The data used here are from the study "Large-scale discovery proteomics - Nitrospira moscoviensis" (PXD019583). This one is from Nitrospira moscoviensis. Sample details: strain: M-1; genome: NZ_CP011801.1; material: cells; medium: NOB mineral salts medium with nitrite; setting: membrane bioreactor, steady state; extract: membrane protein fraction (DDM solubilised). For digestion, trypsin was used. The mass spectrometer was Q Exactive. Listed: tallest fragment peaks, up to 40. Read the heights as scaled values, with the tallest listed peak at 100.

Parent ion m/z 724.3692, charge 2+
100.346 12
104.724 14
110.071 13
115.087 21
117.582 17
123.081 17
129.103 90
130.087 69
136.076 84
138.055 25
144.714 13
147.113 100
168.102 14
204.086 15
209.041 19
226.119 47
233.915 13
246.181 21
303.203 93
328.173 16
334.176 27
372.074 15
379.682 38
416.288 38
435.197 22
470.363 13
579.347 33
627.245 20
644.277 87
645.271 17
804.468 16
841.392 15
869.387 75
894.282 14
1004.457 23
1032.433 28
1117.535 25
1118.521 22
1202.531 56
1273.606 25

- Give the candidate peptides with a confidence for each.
  1. NGRDSNPQYLGVK (high)

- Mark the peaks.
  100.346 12 ?
104.724 14 ?
110.071 13 ?
115.087 21 ?
117.582 17 ?
123.081 17 ?
129.103 90 y1-H2O
130.087 69 y1-NH3
136.076 84 Y immonium
138.055 25 ?
144.714 13 ?
147.113 100 y1
168.102 14 ?
204.086 15 ?
209.041 19 ?
226.119 47 internal-PQ
233.915 13 ?
246.181 21 y2
303.203 93 y3
328.173 16 b3
334.176 27 internal-YLG
372.074 15 ?
379.682 38 ?
416.288 38 y4
435.197 22 b8++
470.363 13 ?
579.347 33 y5
627.245 20 b6-NH3
644.277 87 b6
645.271 17 ?
804.468 16 y7
841.392 15 a8
869.387 75 b8
894.282 14 ?
1004.457 23 ?
1032.433 28 ?
1117.535 25 ?
1118.521 22 ?
1202.531 56 ?
1273.606 25 ?

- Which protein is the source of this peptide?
  Large ribosomal subunit protein bL27 (rpmA, A0A0K2G8Y6), residues 12 to 24.

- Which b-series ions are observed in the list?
  b3, b6 and b8.

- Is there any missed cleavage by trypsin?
  Yes: after R3 (1 in all).